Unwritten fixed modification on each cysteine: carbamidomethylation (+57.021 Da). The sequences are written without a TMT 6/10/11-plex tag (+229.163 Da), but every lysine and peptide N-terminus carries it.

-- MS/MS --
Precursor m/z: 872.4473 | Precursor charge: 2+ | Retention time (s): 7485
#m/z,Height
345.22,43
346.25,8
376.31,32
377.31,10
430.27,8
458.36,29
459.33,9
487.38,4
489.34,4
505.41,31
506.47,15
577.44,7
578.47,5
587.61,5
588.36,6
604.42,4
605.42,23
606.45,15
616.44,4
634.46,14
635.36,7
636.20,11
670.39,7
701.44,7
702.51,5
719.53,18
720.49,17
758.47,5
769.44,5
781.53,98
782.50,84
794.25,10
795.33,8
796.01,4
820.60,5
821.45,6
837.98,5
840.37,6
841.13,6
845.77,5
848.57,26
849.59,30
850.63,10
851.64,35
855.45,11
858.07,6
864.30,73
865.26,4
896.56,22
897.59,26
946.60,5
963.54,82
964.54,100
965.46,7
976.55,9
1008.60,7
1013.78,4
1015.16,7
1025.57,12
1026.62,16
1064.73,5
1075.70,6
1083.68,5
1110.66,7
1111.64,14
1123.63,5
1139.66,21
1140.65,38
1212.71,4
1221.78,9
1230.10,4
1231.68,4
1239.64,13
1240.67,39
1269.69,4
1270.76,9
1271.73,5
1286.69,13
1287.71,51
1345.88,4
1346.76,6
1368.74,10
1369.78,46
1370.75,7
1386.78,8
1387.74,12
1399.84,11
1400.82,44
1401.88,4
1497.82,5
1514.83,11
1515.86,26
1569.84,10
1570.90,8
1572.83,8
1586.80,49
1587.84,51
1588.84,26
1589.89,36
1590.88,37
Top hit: DLFNEDFEEK
Confidence: 99%
Modifications: only the fixed ones
Formula: C73[13C]8H120N14[15N]2O26
Explained intensity: 33%
Backbone bonds with an ion: 9 of 9
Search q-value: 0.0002
Observed mass: 1742.880 Da
Assigned peaks: {"y4": 781.53, "b6": 963.54, "b1": 345.22, "y1": 376.31, "y2": 505.41, "b2": 458.36, "b5": 848.57, "b3": 605.42, "y5": 896.56, "y7": 1139.66, "b4": 719.53, "y3": 634.46, "b8": 1239.64, "y8": 1286.69, "y6": 1025.57, "y9": 1399.84, "y1+i": 377.31, "b9": 1368.74, "b2+i": 459.33, "a2": 430.27, "a3": 577.44, "y3+i": 635.36, "y6-NH3": 1008.60, "b4-H2O": 701.44, "b7": 1110.66, "b3-NH3": 588.36, "b6-NH3": 946.60, "a5": 820.60, "y2-H2O": 487.38, "y8-NH3": 1269.69, "y3-H2O": 616.44}

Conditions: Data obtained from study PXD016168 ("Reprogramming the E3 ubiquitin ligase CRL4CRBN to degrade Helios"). This one is from Homo sapiens. Sample details: run type: fraction series; strain: Jurkat; material: cells; health: T-cell acute lymphoblastic leukemia cell line; time: 4 hours; tmt channels: vehicle (DMSO) x3, ALV1 1 µM, ALV2 1 µM; fraction: 18. The protein sample was treated with trypsin for digestion. Instrument used: Orbitrap Fusion Lumos. Fragmentation used: CID. Fragments were measured at unit resolution, so match them within 0.5 m/z.